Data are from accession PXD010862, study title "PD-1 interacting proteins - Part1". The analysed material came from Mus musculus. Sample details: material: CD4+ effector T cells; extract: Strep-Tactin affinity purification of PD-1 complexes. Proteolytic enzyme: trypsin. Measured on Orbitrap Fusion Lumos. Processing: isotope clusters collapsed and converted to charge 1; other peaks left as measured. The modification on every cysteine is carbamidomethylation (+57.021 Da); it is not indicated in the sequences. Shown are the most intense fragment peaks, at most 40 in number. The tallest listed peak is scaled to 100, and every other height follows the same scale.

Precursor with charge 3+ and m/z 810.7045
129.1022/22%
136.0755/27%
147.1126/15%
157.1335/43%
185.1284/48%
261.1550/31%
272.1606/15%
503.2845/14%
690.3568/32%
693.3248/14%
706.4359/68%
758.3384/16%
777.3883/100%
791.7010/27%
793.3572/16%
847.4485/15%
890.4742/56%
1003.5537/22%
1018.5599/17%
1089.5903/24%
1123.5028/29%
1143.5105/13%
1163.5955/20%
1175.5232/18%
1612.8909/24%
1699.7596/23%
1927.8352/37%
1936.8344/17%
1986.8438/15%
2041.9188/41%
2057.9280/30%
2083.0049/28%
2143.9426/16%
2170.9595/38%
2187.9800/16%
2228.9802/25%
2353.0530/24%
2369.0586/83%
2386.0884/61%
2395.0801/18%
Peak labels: 147.11 = y1, 261.16 = y2, 503.28 = y4, 1123.50 = y19^2+, 185.13 = b2, 272.16 = b3, 1018.56 = b9, 1089.59 = b10, 1927.84 = b17, 129.10 = y1-H2O, 2228.98 = y19-NH3, 157.13 = a2, 136.08 = imm. Y
Call: LASYLDKVQALEEANNDLENK and an iron(III) ion in place of three protons (+52.911 Da), position not fixed by the fragments (40%); else anything else (60%)
Measured neutral mass: 2429.092 Da